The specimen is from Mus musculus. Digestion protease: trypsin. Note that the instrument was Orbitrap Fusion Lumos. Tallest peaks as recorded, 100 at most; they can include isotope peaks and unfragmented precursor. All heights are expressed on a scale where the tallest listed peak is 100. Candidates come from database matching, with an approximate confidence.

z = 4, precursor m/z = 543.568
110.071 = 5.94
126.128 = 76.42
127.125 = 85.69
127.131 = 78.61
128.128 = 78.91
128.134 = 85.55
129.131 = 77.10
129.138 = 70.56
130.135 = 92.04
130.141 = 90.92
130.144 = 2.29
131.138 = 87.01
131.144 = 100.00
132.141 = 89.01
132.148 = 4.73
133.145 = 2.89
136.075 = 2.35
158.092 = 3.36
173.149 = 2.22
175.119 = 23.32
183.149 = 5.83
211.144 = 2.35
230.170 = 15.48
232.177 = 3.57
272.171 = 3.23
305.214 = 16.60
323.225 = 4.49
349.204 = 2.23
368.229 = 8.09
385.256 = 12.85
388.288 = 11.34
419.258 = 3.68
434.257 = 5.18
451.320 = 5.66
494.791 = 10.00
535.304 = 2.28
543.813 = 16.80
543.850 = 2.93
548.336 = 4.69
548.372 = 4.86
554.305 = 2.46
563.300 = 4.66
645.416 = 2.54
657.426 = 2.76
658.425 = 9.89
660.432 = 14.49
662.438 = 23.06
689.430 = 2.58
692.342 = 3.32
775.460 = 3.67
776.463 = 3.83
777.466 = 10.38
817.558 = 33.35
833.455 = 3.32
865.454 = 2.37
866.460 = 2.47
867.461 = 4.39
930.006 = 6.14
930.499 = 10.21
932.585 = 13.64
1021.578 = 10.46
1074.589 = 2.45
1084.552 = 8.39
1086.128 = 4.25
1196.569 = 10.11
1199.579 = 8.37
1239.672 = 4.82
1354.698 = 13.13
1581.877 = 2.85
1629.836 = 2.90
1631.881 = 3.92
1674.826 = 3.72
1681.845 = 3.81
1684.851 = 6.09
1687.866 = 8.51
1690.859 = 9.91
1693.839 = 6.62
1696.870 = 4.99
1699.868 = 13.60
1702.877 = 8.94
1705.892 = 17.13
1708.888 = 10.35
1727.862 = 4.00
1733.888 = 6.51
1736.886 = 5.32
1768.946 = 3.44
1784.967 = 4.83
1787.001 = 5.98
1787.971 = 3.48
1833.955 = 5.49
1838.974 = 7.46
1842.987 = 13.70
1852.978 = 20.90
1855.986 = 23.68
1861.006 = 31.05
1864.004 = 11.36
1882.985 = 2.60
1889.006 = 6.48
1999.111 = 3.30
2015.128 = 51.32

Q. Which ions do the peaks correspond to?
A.
| m/z | ion |
|---|---|
| 126.128 | reporter |
| 127.125 | reporter |
| 127.131 | reporter |
| 128.128 | reporter |
| 128.134 | reporter |
| 129.131 | reporter |
| 129.138 | reporter |
| 130.135 | reporter |
| 130.141 | reporter |
| 130.144 | reporter |
| 131.138 | reporter |
| 131.144 | reporter |
| 132.141 | reporter |
| 132.148 | reporter |
| 133.145 | reporter |
| 158.092 | y1-NH3 |
| 175.119 | y1 |
| 305.214 | intact tag |
| 368.229 | y3-NH3 |
| 385.256 | y3 |
| 434.257 | b1 |
| 535.304 | a2 |
| 563.300 | b2 |
| 692.342 | b3 |
| 817.558 | y4 |
| 932.585 | y5 |
| 1086.128 | p²⁺ |
| 1239.672 | b5 |
| 1354.698 | b6 |
| 1787.001 | b7 |

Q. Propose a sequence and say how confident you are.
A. (+304.21)-EEEK(+304.21)DDK(+304.21)PIR
Match confidence: high